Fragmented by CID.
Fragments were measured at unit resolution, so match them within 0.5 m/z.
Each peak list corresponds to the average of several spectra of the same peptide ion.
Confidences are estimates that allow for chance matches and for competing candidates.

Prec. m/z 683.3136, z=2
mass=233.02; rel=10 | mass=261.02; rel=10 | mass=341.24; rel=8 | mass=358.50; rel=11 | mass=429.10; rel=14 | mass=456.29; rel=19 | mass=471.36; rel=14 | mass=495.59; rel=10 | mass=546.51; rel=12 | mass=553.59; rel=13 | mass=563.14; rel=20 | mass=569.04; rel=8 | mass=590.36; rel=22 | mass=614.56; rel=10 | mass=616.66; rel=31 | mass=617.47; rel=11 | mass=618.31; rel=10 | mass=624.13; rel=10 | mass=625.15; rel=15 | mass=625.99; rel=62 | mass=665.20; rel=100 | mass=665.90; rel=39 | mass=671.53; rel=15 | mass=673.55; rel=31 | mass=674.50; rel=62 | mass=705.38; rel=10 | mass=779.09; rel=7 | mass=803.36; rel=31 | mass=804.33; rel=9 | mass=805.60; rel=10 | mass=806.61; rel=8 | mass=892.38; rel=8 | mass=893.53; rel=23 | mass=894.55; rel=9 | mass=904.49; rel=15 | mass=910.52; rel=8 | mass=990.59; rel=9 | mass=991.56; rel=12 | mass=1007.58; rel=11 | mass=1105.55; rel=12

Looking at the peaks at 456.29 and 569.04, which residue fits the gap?
The gap amounts to 112.75; the matching residue is leucine or isoleucine (L/I) at residue mass 113.08.

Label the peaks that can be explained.
b2: 261.02
y3: 456.29
y4-H3PO4: 471.36
y9²⁺: 553.59
b5: 563.14
y4: 569.04
parent-H2O²⁺: 674.50
y6-H3PO4: 705.38
y6: 803.36
y6 isotope: 804.33
b8-H2O: 892.38
y8-H3PO4 or b8-NH3: 893.53
y7: 904.49
b8: 910.52
y8: 991.56
y9-H3PO4: 1007.58
y9: 1105.55

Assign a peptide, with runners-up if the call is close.
* LFNSTSFIS[Phospho]NR 98%

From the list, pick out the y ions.
y3, y4, y6, y7, y8 and y9.